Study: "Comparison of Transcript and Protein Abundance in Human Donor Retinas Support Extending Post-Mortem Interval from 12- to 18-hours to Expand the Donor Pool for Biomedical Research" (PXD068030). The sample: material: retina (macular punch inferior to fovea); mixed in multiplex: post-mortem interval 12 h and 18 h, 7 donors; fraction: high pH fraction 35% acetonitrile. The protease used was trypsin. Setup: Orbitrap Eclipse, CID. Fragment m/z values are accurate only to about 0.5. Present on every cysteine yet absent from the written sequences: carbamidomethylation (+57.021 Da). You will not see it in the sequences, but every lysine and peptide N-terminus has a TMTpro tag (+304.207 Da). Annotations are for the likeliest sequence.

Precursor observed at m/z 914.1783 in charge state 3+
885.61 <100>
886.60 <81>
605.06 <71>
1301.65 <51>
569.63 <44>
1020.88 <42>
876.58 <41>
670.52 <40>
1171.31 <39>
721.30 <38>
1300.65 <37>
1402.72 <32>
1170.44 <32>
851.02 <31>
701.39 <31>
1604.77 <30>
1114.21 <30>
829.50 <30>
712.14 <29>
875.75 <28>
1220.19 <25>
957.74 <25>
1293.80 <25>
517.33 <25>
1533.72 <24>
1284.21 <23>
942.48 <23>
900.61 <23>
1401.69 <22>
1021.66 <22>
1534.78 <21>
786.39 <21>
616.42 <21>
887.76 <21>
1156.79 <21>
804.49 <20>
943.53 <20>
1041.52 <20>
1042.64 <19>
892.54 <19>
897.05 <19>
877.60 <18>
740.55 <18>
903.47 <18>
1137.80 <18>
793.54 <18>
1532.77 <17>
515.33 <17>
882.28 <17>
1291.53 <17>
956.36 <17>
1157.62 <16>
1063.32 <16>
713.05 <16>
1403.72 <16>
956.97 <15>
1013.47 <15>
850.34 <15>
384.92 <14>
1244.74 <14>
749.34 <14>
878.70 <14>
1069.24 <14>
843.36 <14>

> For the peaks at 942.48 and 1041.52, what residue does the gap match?
The separation is 99.04, consistent with valine (V) at residue mass 99.07.

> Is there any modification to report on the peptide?
No, there is none to report.

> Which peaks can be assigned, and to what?
515.33: y4 | 517.33: b2 | 569.63: b8²⁺ | 605.06: b9²⁺ | 616.42: b3 | 670.52: b10²⁺ | 701.39: y5 | 712.14: b11-H2O²⁺ | 721.30: b11²⁺ | 740.55: b12-H2O²⁺ | 749.34: b12²⁺ | 786.39: b5-H2O | 804.49: b5 | 829.50: y6 | 850.34: b14²⁺ | 885.61: b6-H2O | 903.47: b6 | 942.48: y7 | 956.36: b16²⁺ | 1020.88: b17²⁺ | 1041.52: y8 | 1063.32: y19²⁺ | 1137.80: b8 | 1156.79: y9 | 1157.62: y9 iso1 | 1170.44: b19²⁺ | 1300.65: y11 | 1401.69: y12 | 1532.77: y13

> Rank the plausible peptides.
VLVTSVPHAMTGSDVLQWIVQR
How sure: 99%
Competing matches: none in contention

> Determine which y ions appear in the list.
y4, y5, y6, y7, y8, y9, y11, y12, y13 and y19.